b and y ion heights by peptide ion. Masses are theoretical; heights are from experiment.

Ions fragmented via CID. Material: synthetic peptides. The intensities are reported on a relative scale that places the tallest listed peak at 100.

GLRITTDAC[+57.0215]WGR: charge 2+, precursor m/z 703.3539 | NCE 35
232.140|1 y2
327.214|6 b3
418.220|3 y3
440.298|1 b4
541.346|2 b5
578.250|4 y4
587.787|1 b10²⁺
616.298|2 b11²⁺
618.301|3 y10²⁺
642.393|2 b6
649.287|100 y5
674.843|6 y11²⁺
757.420|87 b7
764.314|6 y6
828.457|4 b8
865.362|8 y7
966.410|18 y8
988.488|9 b9
1079.494|16 y9
1174.567|3 b10
1231.589|4 b11

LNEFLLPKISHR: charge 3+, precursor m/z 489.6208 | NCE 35
228.134|11 b2
320.698|1 y5²⁺
357.177|5 b3
369.224|13 y6²⁺
399.210|2 y3
425.767|17 y7²⁺
478.284|14 b8²⁺
482.309|32 y8²⁺
504.245|1 b4
512.294|2 y4
555.843|20 y9²⁺
617.329|2 b5
620.364|100 y10²⁺
677.385|50 y11²⁺
737.442|3 y6

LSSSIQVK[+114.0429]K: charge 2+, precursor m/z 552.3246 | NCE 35
201.123|16 b2
288.155|2 b3
308.692|2 y4²⁺
365.235|8 y5²⁺
375.187|17 b4
389.251|38 y2
408.751|8 y6²⁺
452.267|96 y7²⁺
479.272|58 b8²⁺
488.319|54 y3
495.783|75 y8²⁺
616.378|100 y4
715.398|8 b7
729.462|50 y5
816.494|41 y6
903.526|53 y7
957.536|49 b8
990.558|13 y8

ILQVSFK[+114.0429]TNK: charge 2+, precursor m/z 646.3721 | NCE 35
227.175|14 b2
261.156|6 y2
355.234|48 b3
362.203|20 y3
376.208|2 y5²⁺
419.725|2 y6²⁺
454.302|23 b4
469.259|2 y7²⁺
516.298|10 b8²⁺
533.288|56 y8²⁺
541.334|11 b5
573.319|5 b9²⁺
589.830|37 y9²⁺
604.341|24 y4
688.403|7 b6
751.410|37 y5
838.442|100 y6
930.541|21 b7
937.510|73 y7
1031.588|9 b8
1065.569|29 y8
1145.631|6 b9

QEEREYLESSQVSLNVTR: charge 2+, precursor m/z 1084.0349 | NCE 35
489.278|2 y4
543.252|2 b4
672.295|4 b5
689.394|8 y6
690.307|4 b11²⁺
788.462|4 y7
890.963|41 y15²⁺
916.521|4 y8
946.455|20 b16²⁺
948.442|4 b7
955.484|100 y16²⁺
1003.553|4 y9
1077.485|14 b8
1090.585|18 y10
1219.628|8 y11
1332.712|6 y12
1478.676|4 b12
1495.775|10 y13
1624.818|6 y14
1992.951|2 b17

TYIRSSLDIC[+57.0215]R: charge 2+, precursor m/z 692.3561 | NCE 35
265.118|3 b2
335.150|2 y2
448.234|78 y3
503.759|1 y8²⁺
534.303|6 b4
560.301|3 y9²⁺
563.261|6 y4
605.300|1 b10²⁺
621.336|2 b5
641.832|2 y10²⁺
676.345|3 y5
708.367|1 b6
763.377|7 y6
821.452|5 b7
850.409|22 y7
936.479|100 b8
1049.563|10 b9
1119.594|1 y9
1209.593|6 b10

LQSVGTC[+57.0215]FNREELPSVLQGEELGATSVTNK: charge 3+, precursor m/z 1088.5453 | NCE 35
329.182|1 b3
362.203|15 y3
428.250|5 b4
461.272|9 y4
485.272|4 b5
510.272|5 y10²⁺
548.304|15 y5
582.285|3 b10²⁺
586.320|4 b6
646.806|6 b11²⁺
649.352|23 y6
711.328|9 b12²⁺
720.389|33 y7
723.875|3 y14²⁺
746.350|3 b7
767.870|6 b13²⁺
777.410|72 y8
816.926|13 y16²⁺
859.912|6 b15²⁺
865.452|100 y17²⁺
890.494|49 y9
893.419|19 b8
909.446|33 b16²⁺
921.994|23 y18²⁺
965.988|36 b17²⁺
986.515|10 y19²⁺
1007.461|5 b9
1019.537|36 y10
1030.017|90 b18²⁺
1051.037|13 y20²⁺
1058.528|33 b19²⁺
1123.050|13 b20²⁺
1129.087|5 y21²⁺
1148.579|14 y11
1163.563|6 b10
1186.109|8 y22²⁺
1187.571|42 b21²⁺
1205.601|67 y12
1244.113|47 b22²⁺
1259.643|15 y23²⁺
1272.624|8 b23²⁺
1292.605|9 b11
1308.142|33 b24²⁺
1333.659|40 y13
1339.658|8 y24²⁺
1358.666|19 b25²⁺
1390.182|6 y25²⁺
1402.182|15 b26²⁺
1418.693|40 y26²⁺
1421.648|14 b12
1446.743|46 y14
1451.716|22 b27²⁺
1502.240|12 b28²⁺
1511.743|47 y28²⁺
1534.732|73 b13
1545.812|14 y15
1559.261|10 b29²⁺
1631.785|5 b14
1632.844|4 y16
1718.817|3 b15
1729.897|10 y17
1817.885|9 b16
1842.981|1 y18
1930.969|8 b17

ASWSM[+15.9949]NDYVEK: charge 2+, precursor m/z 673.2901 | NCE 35
276.155|16 y2
327.161|9 y5²⁺
345.156|2 b3
375.224|11 y3
432.188|2 b4
501.216|2 y8²⁺
538.287|10 y4
579.223|4 b5
594.255|100 y9²⁺
637.772|14 y10²⁺
653.314|6 y5
693.266|2 b6
767.357|20 y6
808.293|6 b7
914.392|19 y7
971.356|5 b8
1001.424|58 y8
1070.425|18 b9
1187.504|4 y9
1199.467|15 b10

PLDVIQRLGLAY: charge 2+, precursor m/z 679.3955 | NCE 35
211.144|4 b2
253.118|8 y2
326.171|27 b3
366.202|2 y3
411.745|6 b7²⁺
423.224|5 y4
425.239|24 b4
468.287|8 b8²⁺
496.798|31 b9²⁺
536.308|7 y5
538.324|15 b5
553.340|62 b10²⁺
588.859|100 b11²⁺
666.382|6 b6
692.409|31 y6
820.468|43 y7
822.483|27 b7
933.552|39 y8
935.567|39 b8
992.589|25 b9
1032.620|12 y9
1105.673|22 b10
1147.647|31 y10
1176.710|4 b11
1260.731|3 y11